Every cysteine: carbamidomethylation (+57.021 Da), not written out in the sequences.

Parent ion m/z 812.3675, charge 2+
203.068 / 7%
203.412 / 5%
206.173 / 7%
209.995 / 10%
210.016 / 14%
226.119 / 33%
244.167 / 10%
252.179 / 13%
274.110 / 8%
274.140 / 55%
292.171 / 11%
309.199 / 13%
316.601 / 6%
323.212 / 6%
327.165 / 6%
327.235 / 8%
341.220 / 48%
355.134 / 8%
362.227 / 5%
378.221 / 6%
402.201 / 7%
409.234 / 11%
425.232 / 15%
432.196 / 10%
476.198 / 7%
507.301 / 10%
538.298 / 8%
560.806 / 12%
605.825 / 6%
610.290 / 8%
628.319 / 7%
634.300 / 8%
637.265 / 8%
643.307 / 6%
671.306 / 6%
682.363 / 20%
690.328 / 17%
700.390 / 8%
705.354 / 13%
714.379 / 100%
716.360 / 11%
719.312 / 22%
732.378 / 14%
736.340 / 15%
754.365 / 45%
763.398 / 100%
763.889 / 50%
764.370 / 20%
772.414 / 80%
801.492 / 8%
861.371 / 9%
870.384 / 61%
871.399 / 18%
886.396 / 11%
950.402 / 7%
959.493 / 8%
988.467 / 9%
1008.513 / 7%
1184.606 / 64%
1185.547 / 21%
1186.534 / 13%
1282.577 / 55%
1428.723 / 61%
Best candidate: GSGGGGGPQVPHQS(ph)PPK - 90%
Modifications: phosphorylation on S14; Chemical formula: C65H103N22O25P; Explained intensity: 27%; Protein: Protein FAM53C (FAM53C, Q9NYF3); Location: 149-165; Neutral mass: 1622.720 Da; Residues the ladder does not order: G1-V10, P11-H12, Q13-S14, P16-K17
Annotated peaks:
- 244.167: y2+
- 341.220: y3+
- 355.134: b6-H2O+
- 538.298: y5-H3PO4+
- 605.825: y12-H3PO4++
- 637.265: b9-H2O+
- 690.328: b16-H3PO4++
- 736.340: b10-H2O+
- 772.414: y7-H3PO4+
- 870.384: y7+
- 988.467: b12+
- 1185.547: b14-H3PO4+
- 1282.577: b15-H3PO4+

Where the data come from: The sample was obtained from Homo sapiens. The study asks why CD22BBz CAR T-cells respond poorly to antigen-low leukemia, using SILAC phosphoproteomics. CD22BBz CAR Jurkat cells were co-incubated for 15 minutes with NALM6 cells expressing wild-type or low CD22. Heavy and light CAR-Jurkat cells were mixed per replicate, with label-flip in two of four replicates. Protease used: trypsin. Data were collected on Q Exactive HF-X. Fragment peaks have been charge-reduced to 1+ wherever their charge could be determined.